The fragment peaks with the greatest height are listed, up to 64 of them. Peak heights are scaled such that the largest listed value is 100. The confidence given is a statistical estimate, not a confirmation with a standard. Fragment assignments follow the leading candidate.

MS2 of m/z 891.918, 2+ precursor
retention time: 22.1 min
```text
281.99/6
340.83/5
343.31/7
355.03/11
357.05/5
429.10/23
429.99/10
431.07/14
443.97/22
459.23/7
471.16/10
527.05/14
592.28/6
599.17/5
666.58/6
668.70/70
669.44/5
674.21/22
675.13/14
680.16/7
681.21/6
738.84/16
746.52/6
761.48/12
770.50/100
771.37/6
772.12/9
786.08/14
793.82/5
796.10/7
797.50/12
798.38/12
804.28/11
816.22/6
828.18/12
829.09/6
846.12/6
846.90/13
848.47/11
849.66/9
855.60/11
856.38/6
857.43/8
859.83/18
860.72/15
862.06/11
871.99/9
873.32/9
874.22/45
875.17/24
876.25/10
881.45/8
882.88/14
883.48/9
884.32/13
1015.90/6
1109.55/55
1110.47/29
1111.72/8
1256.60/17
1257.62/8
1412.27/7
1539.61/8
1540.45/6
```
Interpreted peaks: 429.10 -> y4; 599.17 -> y6; 797.50 -> y8; 884.32 -> y9; 1109.55 -> y11; 1256.60 -> y12; 770.50 -> y15^2; 828.18 -> y16^2; 527.05 -> b6; 674.21 -> b7; 355.03 -> y3-17; 761.48 -> y15-18^2; 881.45 -> b9-18; 1539.61 -> b16 or y15; 882.88 -> precursor-18^2; 1110.47 -> y11 13C; 1257.62 -> y12 13C
Putative IDs:
#1 AGDPGEM(+15.99)PQSPTGLGQPK, 0.99
Matched intensity: 40%; Bonds covered: 8 of 17; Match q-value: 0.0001; Protein: Bromodomain adjacent to zinc finger domain protein 2A (BAZ2A, Q9UIF9); Order not shown by the fragments: A1-G2, P4-E6, P8-Q9, P11-T12, G13-L14, G15-K18

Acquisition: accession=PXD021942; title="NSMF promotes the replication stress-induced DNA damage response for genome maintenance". The sample was prepared from Homo sapiens. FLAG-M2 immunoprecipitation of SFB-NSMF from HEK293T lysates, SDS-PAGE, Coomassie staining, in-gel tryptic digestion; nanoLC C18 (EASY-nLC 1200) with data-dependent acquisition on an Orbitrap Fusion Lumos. Proteolysis: trypsin. Setup: Orbitrap Fusion Lumos, CID. Expect fragment mass errors of up to 0.5 m/z.